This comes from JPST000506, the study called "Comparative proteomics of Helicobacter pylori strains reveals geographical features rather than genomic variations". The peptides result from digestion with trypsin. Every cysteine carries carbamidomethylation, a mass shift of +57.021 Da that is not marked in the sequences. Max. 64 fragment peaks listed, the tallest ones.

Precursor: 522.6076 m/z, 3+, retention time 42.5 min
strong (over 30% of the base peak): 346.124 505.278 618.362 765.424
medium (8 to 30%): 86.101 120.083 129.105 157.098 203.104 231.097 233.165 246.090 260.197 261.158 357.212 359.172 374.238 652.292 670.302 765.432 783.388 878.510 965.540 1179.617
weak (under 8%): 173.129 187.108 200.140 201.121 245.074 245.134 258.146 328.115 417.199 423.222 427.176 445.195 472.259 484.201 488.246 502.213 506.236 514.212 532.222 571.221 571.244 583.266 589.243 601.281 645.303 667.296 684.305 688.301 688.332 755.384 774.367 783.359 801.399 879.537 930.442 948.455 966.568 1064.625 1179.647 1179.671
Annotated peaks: 260.197 (y2 +LK), 374.238 (y3 +N), 505.278 (y4 +M), 618.362 (y5 +I), 765.432 (y6 +F), 878.510 (y7 +L), 965.540 (y8 +S), 1064.625 (y9 +V), 1179.647 (y10 +D), 157.098 (b2 +GV), 258.146 (b3 +T), 502.213 (b5 +ED), 601.281 (b6 +V), 688.301 (b7 +S), 801.399 (b8 +L), 948.455 (b9 +F), 357.212 (y3-NH3), 488.246 (y4-NH3), 484.201 (b5-H2O), 583.266 (b6-H2O), 670.302 (b7-H2O), 783.388 (b8-H2O), 930.442 (b9-H2O), 129.105 (a2), 173.129 (int. VT-CO), 187.108 (int. VS), 201.121 (int. VT), 203.104 (int. TE-CO), 231.097 (int. TE), 233.165 (int. LF-CO), 245.074 (int. ED), 246.090 (int. MN), 261.158 (int. LF), 328.115 (int. TED-H2O), 346.124 (int. TED), 359.172 (int. IMN), 445.195 (int. VTED), 472.259 (int. IMNL), 120.083 (imm(F))
Proposed sequence: GVTEDVSLFIMNLK
ID confidence: high
Precursor mass error: -10.3 ppm
Explained intensity: 71%
Backbone bonds with an ion: 11 of 13
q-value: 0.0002
Protein's organism: Helicobacter pylori
Observed mass: 1564.801 Da